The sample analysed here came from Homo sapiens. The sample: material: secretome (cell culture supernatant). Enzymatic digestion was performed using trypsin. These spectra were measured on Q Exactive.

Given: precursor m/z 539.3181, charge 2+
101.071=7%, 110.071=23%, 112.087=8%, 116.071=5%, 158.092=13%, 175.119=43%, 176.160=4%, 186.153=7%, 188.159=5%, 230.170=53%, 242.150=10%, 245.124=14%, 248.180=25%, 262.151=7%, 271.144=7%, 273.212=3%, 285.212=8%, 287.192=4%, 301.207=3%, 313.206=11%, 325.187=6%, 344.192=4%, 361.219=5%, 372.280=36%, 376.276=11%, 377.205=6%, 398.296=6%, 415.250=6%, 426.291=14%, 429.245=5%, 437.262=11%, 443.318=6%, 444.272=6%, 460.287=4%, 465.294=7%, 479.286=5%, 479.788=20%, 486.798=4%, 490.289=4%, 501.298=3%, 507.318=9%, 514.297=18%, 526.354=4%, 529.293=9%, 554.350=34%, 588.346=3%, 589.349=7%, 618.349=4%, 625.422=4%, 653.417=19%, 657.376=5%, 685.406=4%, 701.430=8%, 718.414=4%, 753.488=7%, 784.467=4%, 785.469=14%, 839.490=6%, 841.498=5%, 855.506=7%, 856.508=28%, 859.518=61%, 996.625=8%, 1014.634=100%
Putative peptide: [TMT6plex]-M[Oxidation]IQVVSR (confidence 90%)
Error: +0.1 ppm; Matched intensity: 32%; Precursor neutral mass: 1076.622 Da; Order not shown by the fragments: none
Fragment assignments:
- 175.119: y1
- 262.151: y2
- 361.219: y3
- 460.287: y4
- 588.346: y5
- 701.430: y6
- 377.205: b1
- 490.289: b2
- 618.349: b3
- 158.092: y1-NH3
- 245.124: y2-NH3
- 344.192: y3-NH3
- 426.291: b2-CH4SO
- 554.350: b3-CH4SO
- 653.417: b4-CH4SO
- 507.318: precursor-CH4SO 2+
- 101.071: Q immonium
- 112.087: R-NH3 immonium
- 230.170: intact tag